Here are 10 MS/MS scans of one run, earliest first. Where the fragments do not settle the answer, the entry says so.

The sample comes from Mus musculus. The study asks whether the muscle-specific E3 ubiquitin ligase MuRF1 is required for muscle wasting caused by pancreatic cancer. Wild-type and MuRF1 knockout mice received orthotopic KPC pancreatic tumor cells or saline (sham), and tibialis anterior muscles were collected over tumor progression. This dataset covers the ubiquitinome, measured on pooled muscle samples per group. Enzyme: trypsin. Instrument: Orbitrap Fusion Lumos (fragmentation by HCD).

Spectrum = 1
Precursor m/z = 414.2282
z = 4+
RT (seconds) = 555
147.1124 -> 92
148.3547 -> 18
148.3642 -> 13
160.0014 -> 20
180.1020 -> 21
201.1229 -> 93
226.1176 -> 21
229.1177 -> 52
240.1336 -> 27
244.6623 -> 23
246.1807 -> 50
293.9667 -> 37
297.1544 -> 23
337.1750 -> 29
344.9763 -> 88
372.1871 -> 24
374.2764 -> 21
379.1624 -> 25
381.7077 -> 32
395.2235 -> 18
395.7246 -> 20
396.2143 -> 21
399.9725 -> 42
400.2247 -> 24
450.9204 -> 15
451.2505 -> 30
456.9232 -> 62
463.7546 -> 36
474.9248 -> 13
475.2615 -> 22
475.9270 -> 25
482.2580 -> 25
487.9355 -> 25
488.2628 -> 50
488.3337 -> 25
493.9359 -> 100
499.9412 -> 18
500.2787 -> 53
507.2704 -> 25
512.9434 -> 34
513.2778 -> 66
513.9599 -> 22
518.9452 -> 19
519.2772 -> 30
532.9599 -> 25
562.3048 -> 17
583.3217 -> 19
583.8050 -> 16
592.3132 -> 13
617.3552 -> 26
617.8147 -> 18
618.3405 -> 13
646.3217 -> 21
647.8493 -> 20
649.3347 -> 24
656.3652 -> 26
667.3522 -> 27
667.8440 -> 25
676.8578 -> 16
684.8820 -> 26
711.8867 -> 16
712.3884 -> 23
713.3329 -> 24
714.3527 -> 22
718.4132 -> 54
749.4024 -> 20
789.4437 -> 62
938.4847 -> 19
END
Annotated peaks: 201.1229 (a(2)); 147.1124 (y(1)); 789.4437 (y(7)); 718.4132 (y(6)); 500.2787 (int. KEK[GG]); 229.1177 (b(2)); 246.1807 (y(2)); 463.7546 (y(8)^2); 519.2772 (b(8)^2); 617.3552 (y(5)); 475.9270 (y(11)^3); 372.1871 (int. ENK); 649.3347 (y(10)^2); 244.6623 (y(4)^2); 374.2764 (y(3)); 518.9452 (y(12)^3); 395.2235 (y(7)^2)
Likeliest peptide: VEKEK[GG]HATENKVK (70%); alternatively VEK[GG]EKHATENKVK (30%)
Precursor neutral mass: 1652.884 Da

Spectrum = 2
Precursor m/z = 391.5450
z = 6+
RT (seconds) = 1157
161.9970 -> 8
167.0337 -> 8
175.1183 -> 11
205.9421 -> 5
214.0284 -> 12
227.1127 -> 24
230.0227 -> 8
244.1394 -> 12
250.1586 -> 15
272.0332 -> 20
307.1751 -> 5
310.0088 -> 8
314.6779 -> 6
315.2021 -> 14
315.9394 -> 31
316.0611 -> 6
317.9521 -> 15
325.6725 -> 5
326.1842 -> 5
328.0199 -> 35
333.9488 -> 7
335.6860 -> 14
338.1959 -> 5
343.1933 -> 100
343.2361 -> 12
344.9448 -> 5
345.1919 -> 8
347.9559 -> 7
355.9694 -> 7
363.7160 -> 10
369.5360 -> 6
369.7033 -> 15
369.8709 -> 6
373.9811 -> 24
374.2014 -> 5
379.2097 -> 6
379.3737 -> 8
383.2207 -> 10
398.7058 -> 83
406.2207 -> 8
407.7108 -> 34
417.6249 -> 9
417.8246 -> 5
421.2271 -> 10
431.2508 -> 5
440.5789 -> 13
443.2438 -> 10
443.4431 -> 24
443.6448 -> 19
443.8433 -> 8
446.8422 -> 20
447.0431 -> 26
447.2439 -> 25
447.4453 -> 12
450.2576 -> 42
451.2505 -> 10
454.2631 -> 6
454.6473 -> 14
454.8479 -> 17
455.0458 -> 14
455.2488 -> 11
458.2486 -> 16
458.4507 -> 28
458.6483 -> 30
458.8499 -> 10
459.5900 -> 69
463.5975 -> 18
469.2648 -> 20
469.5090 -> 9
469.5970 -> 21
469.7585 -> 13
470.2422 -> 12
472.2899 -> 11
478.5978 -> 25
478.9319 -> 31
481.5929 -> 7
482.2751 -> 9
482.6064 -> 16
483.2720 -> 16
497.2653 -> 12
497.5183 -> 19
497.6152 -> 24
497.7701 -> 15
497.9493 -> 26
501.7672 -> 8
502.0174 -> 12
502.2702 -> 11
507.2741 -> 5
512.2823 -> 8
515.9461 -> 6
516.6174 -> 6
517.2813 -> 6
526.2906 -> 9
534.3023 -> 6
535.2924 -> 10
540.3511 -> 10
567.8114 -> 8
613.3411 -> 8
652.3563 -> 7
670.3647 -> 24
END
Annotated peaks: 343.1933 (y(6)^2); 398.7058 (y(7)-H2O^2); 459.5900 (b(11)^3); 407.7108 (y(7)^2); 478.9319 (b(12)^3 M+1); 478.5978 (b(12)^3); 227.1127 (b(2)-NH3); 250.1586 (y(4)^2); 244.1394 (b(2)); 470.2422 (b(4)); 175.1183 (y(1)); 482.2751 (y(4)-NH3); 567.8114 (b(10)^2); 314.6779 (y(5)^2); 326.1842 (y(3)-NH3)
Likeliest peptide: SRPETGRPRPK[GG]GPEGERPAR (99%)
Mods: a diglycine remnant of ubiquitin on K11
Precursor mass error: -0.2 ppm
Intensity explained: 29%
Cleavages seen: 10 of 19
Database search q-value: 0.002
Precursor neutral mass: 2343.226 Da
Order not shown by the fragments: S1-R2, P3-E4, T5-P10, R17-A19

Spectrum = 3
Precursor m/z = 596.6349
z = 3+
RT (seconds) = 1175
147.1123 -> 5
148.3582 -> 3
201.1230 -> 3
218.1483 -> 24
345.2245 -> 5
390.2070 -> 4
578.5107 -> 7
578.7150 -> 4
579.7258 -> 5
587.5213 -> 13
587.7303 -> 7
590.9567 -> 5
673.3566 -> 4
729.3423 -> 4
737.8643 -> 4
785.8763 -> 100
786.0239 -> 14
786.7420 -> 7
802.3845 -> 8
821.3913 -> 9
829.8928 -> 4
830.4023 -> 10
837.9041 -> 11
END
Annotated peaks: 785.8763 (b(12)^2); 218.1483 (y(2)); 837.9041 (y(13)^2); 821.3913 (b(13)^2); 802.3845 (y(12)^2); 590.9567 (precursor-NH3^3); 147.1123 (y(1)); 737.8643 (y(11)^2); 201.1230 (y(2)-NH3)
Likeliest peptide: LAEEK[GG]ARREEEDAK (90%)
Mods: a diglycine remnant of ubiquitin on K5
Precursor mass error: +1.1 ppm
Intensity explained: 65%
Cleavages seen: 5 of 13
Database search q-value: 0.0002
Precursor neutral mass: 1786.883 Da
Order not shown by the fragments: E4-D12

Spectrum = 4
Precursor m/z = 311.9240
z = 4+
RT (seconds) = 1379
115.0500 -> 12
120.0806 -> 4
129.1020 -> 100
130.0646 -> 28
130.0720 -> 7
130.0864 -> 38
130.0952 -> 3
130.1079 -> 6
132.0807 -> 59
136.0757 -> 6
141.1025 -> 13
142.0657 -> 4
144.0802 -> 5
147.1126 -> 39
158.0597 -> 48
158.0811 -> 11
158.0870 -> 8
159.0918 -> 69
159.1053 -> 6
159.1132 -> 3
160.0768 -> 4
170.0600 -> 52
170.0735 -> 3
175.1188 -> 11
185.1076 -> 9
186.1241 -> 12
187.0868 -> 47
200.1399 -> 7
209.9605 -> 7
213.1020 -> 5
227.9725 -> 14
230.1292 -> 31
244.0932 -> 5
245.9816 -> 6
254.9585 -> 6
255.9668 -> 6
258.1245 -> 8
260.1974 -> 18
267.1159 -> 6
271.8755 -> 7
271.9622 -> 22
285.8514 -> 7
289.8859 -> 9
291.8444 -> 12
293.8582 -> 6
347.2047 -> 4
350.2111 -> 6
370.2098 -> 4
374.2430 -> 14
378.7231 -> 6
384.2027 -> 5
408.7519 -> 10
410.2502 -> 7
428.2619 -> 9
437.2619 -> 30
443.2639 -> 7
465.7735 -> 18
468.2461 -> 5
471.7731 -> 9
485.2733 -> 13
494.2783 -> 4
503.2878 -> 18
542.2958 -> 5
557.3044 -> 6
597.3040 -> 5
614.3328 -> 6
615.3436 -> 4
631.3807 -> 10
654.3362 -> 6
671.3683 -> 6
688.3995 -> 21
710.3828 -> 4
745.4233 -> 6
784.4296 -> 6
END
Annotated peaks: 129.1020 (y(1)-H2O); 159.0918 (imm. W); 147.1126 (y(1)); 130.0864 (y(1)-NH3); 230.1292 (a(2)); 437.2619 (y(6)^2); 260.1974 (y(2)); 465.7735 (y(7)^2); 503.2878 (y(4)); 374.2430 (y(3)); 485.2733 (y(4)-H2O); 291.8444 (y(6)^3); 631.3807 (y(5)); 428.2619 (y(6)-H2O^2); 258.1245 (b(2)); 557.3044 (int. GK[GG]KE); 494.2783 (y(8)^2)
Likeliest peptide: AWGGK[GG]KENLK (65%); alternatively AWGGKK[GG]ENLK (35%)
Precursor neutral mass: 1243.667 Da

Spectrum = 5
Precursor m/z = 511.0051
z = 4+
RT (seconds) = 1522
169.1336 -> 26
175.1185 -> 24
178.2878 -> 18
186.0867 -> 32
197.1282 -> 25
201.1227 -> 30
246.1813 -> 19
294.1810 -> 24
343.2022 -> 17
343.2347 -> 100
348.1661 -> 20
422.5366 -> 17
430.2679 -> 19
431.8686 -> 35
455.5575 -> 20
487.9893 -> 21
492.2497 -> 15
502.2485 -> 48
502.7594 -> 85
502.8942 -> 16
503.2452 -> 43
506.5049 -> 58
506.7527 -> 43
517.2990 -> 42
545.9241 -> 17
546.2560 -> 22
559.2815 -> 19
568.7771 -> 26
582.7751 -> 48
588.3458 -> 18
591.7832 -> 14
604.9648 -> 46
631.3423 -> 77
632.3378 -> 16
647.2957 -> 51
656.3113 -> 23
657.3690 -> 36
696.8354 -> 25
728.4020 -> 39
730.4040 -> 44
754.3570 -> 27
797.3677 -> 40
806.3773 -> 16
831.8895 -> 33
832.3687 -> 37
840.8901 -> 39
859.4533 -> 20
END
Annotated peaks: 343.2347 (y(3)); 631.3423 (y(6)); 506.5049 (precursor-H2O^4); 647.2957 (b(9)-H2O^2); 582.7751 (b(8)-H2O^2); 604.9648 (y(14)^3); 730.4040 (y(7)); 506.7527 (precursor-NH3^4); 517.2990 (y(5)); 797.3677 (b(12)-H2O^2); 840.8901 (b(13)-H2O^2); 201.1227 (a(2)); 169.1336 (int. PV-CO); 696.8354 (b(10)-H2O^2); 197.1282 (int. PV); 656.3113 (b(9)^2); 348.1661 (b(3)-H2O); 859.4533 (y(8)); 430.2679 (y(4)); 246.1813 (y(2)); 559.2815 (y(13)^3); 806.3773 (b(12)^2); 591.7832 (b(8)^2)
Likeliest peptide: EVHHK[GG]NWHEVNSSPVK (99%)
Mods: a diglycine remnant of ubiquitin on K5
Precursor mass error: -0.6 ppm
Intensity explained: 55%
Cleavages seen: 9 of 15
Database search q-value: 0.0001
Precursor neutral mass: 2039.991 Da
Order not shown by the fragments: E1-V2, H4-H8, V15-K16

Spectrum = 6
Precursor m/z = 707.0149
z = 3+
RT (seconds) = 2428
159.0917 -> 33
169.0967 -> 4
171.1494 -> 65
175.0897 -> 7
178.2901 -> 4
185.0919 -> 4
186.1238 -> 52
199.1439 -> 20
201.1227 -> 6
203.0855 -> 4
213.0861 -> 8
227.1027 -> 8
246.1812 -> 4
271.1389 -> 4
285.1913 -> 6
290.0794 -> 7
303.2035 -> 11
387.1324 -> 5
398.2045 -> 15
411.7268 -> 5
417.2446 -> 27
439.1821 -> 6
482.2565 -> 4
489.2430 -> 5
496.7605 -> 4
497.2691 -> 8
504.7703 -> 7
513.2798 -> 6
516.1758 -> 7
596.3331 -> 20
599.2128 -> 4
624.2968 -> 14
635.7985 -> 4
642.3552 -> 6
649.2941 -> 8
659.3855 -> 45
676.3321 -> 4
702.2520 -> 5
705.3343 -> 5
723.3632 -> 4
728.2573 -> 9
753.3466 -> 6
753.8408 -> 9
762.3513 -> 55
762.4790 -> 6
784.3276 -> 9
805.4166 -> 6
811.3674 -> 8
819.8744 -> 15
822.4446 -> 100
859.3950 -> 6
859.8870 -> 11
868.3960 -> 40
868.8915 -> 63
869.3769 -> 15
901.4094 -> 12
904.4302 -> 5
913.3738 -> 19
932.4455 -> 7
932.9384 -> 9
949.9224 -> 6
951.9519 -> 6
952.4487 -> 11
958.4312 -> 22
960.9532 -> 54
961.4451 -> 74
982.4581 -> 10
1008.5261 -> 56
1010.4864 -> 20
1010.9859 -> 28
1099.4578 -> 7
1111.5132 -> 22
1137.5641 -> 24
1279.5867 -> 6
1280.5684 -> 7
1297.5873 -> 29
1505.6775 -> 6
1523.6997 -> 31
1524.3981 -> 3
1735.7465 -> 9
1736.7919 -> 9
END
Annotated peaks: 822.4446 (b(8)); 171.1494 (a(2)); 868.8915 (y(13)^2 M+1); 1008.5261 (y(7)); 762.3513 (y(11)^2); 960.9532 (y(15)^2); 186.1238 (int. GK); 659.3855 (y(5)); 868.3960 (y(13)^2); 159.0917 (imm. W); 1523.6997 (y(11)); 1297.5873 (b(11)); 1010.9859 (y(16)^2 M+1); 417.2446 (y(4)); 1137.5641 (y(8)); 1111.5132 (b(10)); 596.3331 (b(6)); 199.1439 (b(2)); 1010.4864 (y(16)^2); 398.2045 (int. GKPD); 819.8744 (y(12)^2); 303.2035 (y(3)); 859.8870 (y(13)-NH3^2); 952.4487 (y(15)-NH3^2); 982.4581 (b(9)); 753.8408 (y(11)-NH3^2); 728.2573 (int. PDPEC[Carbamidomethyl]E); 1735.7465 (y(13)); 213.0861 (int. PD); 811.3674 (y(12)-NH3^2); 649.2941 (b(11)^2); 227.1027 (int. PE); 1280.5684 (b(11)-NH3); 504.7703 (y(7)^2); 932.4455 (y(14)^2); 516.1758 (int. PEC[Carbamidomethyl]E); 290.0794 (int. EC[Carbamidomethyl]); 439.1821 (int. PDPE); 859.3950 (y(13)-H2O^2); 513.2798 (int. K[GG]NGV); 805.4166 (b(8)-NH3); 1505.6775 (y(11)-H2O); 285.1913 (y(3)-H2O); 753.3466 (y(11)-H2O^2); 1279.5867 (b(11)-H2O); 951.9519 (y(15)-H2O^2); 642.3552 (y(5)-NH3); 387.1324 (int. PEC[Carbamidomethyl]); 411.7268 (b(8)^2); 702.2520 (int. PEC[Carbamidomethyl]EW); 246.1812 (y(2)); 185.0919 (int. PD-CO); 271.1389 (int. NGV); 599.2128 (int. PDPEC[Carbamidomethyl])
Likeliest peptide: VVGKPDPEC[Carbamidomethyl]EWYK[GG]NGVK (99%)
Mods: carbamidomethylation on C9 and a diglycine remnant of ubiquitin on K13
Precursor mass error: +1.2 ppm
Intensity explained: 79%
Cleavages seen: 14 of 16
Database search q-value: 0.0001
Precursor neutral mass: 2118.023 Da
Order not shown by the fragments: P7-E8, V16-K17

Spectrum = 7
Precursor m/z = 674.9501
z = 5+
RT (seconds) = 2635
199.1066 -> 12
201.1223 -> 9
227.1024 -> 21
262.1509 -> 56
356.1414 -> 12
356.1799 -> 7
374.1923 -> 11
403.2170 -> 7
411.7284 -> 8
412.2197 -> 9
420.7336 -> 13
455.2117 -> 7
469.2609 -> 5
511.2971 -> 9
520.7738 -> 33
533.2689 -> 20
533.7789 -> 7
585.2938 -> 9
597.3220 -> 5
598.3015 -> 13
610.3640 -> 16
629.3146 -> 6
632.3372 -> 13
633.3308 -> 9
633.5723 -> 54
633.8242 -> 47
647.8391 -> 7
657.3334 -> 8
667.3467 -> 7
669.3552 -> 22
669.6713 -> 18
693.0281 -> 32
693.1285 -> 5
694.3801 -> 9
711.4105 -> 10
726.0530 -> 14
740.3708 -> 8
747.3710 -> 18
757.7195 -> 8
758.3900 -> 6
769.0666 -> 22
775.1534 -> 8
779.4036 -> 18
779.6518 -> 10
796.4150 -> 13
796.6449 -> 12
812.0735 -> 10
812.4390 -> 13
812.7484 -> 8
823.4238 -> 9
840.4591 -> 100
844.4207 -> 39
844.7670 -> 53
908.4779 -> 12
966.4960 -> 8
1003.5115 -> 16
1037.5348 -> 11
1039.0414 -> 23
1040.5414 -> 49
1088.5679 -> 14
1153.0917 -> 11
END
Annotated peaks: 840.4591 (b(7)); 262.1509 (y(2)); 1040.5414 (y(10)); 844.4207 (y(22)^3); 520.7738 (y(10)^2); 693.0281 (y(18)^3); 1039.0414 (y(18)^2); 769.0666 (y(20)^3); 669.3552 (y(17)^3); 227.1024 (int. PE); 533.2689 (y(5)); 747.3710 (y(7)); 1003.5115 (y(17)^2); 610.3640 (b(5)); 726.0530 (y(19)^3); 1088.5679 (y(19)^2); 420.7336 (b(7)^2); 632.3372 (y(6)); 598.3015 (b(10)^2); 199.1066 (int. PE-CO); 374.1923 (y(7)^2); 1153.0917 (y(20)^2); 711.4105 (b(6)); 812.0735 (y(21)^3); 694.3801 (b(6)-NH3); 201.1223 (int. VT); 511.2971 (b(4)); 412.2197 (b(7)-NH3^2); 823.4238 (b(7)-NH3); 411.7284 (b(7)-H2O^2); 455.2117 (int. PEEV); 647.8391 (b(11)^2); 533.7789 (b(9)^2); 597.3220 (y(15)^3); 469.2609 (b(8)^2)
Likeliest peptide: KRPEVTEPEEVASEEK[GG]LHKPPVDVGVDSR (55%); alternatively KRPEVTEPEEVASEEKLHK[GG]PPVDVGVDSR (40%)
Precursor neutral mass: 3369.714 Da

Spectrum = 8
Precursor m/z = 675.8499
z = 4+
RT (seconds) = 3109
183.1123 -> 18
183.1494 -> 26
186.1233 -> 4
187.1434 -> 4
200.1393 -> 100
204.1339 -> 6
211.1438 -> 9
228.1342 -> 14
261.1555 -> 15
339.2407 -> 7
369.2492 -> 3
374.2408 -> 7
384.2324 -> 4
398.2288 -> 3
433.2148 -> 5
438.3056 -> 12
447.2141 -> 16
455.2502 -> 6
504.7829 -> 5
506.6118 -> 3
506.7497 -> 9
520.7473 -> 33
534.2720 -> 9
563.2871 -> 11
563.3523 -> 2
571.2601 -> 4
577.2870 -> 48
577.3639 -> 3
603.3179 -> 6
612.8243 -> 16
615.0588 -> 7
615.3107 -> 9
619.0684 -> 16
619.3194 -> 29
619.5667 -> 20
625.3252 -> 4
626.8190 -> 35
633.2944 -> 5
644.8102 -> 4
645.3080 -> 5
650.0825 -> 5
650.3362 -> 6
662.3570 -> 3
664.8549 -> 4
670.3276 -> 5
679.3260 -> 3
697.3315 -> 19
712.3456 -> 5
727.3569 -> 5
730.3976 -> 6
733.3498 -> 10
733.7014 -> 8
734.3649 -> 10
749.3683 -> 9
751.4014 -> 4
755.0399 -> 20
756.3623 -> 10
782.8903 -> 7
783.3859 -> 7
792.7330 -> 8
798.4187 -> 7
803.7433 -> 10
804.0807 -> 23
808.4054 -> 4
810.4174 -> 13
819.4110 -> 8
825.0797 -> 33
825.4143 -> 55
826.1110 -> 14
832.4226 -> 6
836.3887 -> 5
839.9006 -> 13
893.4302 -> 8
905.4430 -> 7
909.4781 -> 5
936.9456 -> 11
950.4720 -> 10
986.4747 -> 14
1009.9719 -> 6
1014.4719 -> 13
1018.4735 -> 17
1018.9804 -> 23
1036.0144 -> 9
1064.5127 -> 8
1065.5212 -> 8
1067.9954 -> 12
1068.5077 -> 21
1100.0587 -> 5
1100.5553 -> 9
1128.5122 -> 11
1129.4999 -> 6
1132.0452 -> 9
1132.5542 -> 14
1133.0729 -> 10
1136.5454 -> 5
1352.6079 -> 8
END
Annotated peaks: 200.1393 (a(2)); 825.4143 (y(22)^3 M+1); 825.0797 (y(22)^3); 619.3194 (y(22)^4 M+1); 1018.9804 (y(18)^2 M+1); 755.0399 (y(20)^3); 619.5667 (y(22)^4 M+2); 697.3315 (y(6)); 1018.4735 (y(18)^2); 619.0684 (y(22)^4); 261.1555 (y(3)); 1132.5542 (y(20)^2 M+1); 228.1342 (b(2)); 986.4747 (y(18)-CH4SO^2); 810.4174 (y(7)); 1014.4719 (y(9)); 839.9006 (y(15)^2); 1067.9954 (y(19)^2); 438.3056 (int. PIKV); 1128.5122 (y(10)); 936.9456 (y(17)^2); 950.4720 (y(9)-CH4SO); 733.3498 (y(13)^2); 534.2720 (y(5)); 1036.0144 (y(19)-CH4SO^2); 1132.0452 (y(20)^2); 1100.5553 (y(20)-CH4SO^2 M+1); 1065.5212 (y(10)-CH4SO M+1); 1352.6079 (y(12)); 1064.5127 (y(10)-CH4SO); 792.7330 (y(21)^3); 374.2408 (y(4)); 339.2407 (int. PIK); 783.3859 (y(14)^2 M+1); 782.8903 (y(14)^2); 1009.9719 (y(18)-NH3^2); 204.1339 (y(2)); 712.3456 (y(19)^3); 1100.0587 (y(20)-CH4SO^2); 633.2944 (y(11)^2); 186.1233 (y(2)-H2O); 679.3260 (y(18)^3)
Likeliest peptide: NLPIKVYGHNVISHNGM[Oxidation]IYC[Carbamidomethyl]LGGK (99%)
Mods: oxidation on M17 and carbamidomethylation on C20
Precursor mass error: +1.1 ppm
Intensity explained: 55%
Cleavages seen: 19 of 23
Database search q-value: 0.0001
Precursor neutral mass: 2699.370 Da
Order not shown by the fragments: N1-L2, G8-H9, G16-M17, G23-K24

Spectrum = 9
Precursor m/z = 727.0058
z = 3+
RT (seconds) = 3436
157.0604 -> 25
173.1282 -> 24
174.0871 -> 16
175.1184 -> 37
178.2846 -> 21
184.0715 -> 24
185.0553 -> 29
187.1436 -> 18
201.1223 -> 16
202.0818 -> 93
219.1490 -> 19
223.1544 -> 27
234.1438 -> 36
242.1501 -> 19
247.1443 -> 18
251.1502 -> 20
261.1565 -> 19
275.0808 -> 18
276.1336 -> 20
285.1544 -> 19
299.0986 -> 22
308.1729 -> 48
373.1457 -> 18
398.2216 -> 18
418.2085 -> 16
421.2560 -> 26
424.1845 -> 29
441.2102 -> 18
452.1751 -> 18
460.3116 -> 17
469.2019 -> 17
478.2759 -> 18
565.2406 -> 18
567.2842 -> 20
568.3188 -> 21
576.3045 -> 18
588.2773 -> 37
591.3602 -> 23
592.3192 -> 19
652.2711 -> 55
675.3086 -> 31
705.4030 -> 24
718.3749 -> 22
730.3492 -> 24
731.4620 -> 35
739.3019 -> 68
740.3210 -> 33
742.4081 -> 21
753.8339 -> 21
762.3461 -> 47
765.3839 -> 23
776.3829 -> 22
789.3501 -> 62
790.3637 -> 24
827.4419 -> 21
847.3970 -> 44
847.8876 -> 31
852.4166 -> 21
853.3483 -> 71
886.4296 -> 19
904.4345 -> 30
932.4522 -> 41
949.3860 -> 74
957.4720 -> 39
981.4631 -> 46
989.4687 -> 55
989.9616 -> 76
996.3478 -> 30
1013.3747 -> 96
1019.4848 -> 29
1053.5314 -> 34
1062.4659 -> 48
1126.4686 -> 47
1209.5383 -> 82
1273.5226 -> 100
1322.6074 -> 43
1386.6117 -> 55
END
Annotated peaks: 1273.5226 (y(10)); 1013.3747 (y(8)); 202.0818 (b(2)); 1209.5383 (y(10)-CH4SO); 989.9616 (y(17)^2 M+1); 853.3483 (y(7)); 739.3019 (y(6)); 789.3501 (y(7)-CH4SO); 652.2711 (y(5)); 1386.6117 (y(11)); 989.4687 (y(17)^2); 308.1729 (int. AVH); 1062.4659 (y(9)-CH4SO); 1126.4686 (y(9)); 762.3461 (y(12)^2); 847.3970 (y(14)^2); 1322.6074 (y(11)-CH4SO); 932.4522 (y(16)^2); 957.4720 (y(17)-CH4SO^2); 588.2773 (y(5)-CH4SO); 175.1184 (y(1)); 1053.5314 (b(10)); 675.3086 (y(6)-CH4SO); 996.3478 (y(8)-NH3); 185.0553 (b(2)-NH3); 223.1544 (int. HI-CO); 421.2560 (int. LAVH); 184.0715 (b(2)-H2O); 299.0986 (b(3)-NH3); 753.8339 (y(12)-NH3^2); 251.1502 (int. HI); 242.1501 (int. GLA); 285.1544 (int. NGL); 373.1457 (b(4)); 565.2406 (y(4)); 275.0808 (int. C[Carbamidomethyl]N); 469.2019 (b(5)-NH3); 418.2085 (y(3)); 174.0871 (a(2))
Likeliest peptide: SNNGLAVHIFLC[Carbamidomethyl]NSSM[Oxidation]ENR (99%)
Mods: carbamidomethylation on C12 and oxidation on M16
Precursor mass error: +0.4 ppm
Intensity explained: 64%
Cleavages seen: 15 of 18
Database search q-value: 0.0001
Precursor neutral mass: 2177.996 Da
Order not shown by the fragments: S1-N2, A6-V7, E17-N18

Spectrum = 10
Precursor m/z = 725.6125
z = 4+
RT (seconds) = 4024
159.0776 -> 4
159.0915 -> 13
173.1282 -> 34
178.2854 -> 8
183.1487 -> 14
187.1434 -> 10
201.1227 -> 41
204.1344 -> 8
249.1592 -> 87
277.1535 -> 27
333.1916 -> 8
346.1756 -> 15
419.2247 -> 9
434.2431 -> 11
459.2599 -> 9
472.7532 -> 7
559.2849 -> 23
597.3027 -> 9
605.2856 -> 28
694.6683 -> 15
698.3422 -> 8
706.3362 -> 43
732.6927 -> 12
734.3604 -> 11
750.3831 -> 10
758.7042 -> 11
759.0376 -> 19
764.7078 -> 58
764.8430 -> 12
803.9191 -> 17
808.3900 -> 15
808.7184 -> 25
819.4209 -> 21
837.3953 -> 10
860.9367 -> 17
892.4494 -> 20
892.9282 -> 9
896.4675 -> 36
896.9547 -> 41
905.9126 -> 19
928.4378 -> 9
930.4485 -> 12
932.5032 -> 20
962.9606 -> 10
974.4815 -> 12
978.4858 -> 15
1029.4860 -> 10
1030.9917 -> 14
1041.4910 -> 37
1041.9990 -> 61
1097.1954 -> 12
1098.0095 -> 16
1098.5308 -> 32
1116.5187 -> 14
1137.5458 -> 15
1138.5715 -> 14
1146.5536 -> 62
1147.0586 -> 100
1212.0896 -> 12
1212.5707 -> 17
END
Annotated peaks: 1147.0586 (y(19)^2 M+1); 249.1592 (a(2)); 1146.5536 (y(19)^2); 1041.9990 (y(17)^2 M+1); 764.7078 (y(19)^3); 201.1227 (int. LS); 1041.4910 (y(17)^2); 173.1282 (int. LS-CO); 277.1535 (b(2)); 808.7184 (y(20)^3 M+1); 892.4494 (b(15)^2); 905.9126 (y(14)^2); 346.1756 (b(3)-H2O); 694.6683 (y(17)^3); 808.3900 (y(20)^3); 1137.5458 (y(19)-H2O^2); 1116.5187 (y(9)); 159.0915 (imm. W); 1212.0896 (y(20)^2); 434.2431 (y(3)); 734.3604 (y(5)); 837.3953 (y(13)^2); 1029.4860 (y(8)); 750.3831 (b(13)^2); 597.3027 (y(4)); 928.4378 (y(7)); 459.2599 (b(4)-H2O); 333.1916 (y(2)); 159.0776 (int. GT)
Likeliest peptide: YLSIMPLGTIHC[Carbamidomethyl]IFHSTGHHYTWK (99%)
Mods: carbamidomethylation on C12
Precursor mass error: +3.8 ppm
Intensity explained: 59%
Cleavages seen: 14 of 23
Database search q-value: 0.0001
Precursor neutral mass: 2898.421 Da
Order not shown by the fragments: Y1-L2, S3-I4, P6-L7, G8-I10, C12-I13, F14-H15, G18-H19, W23-K24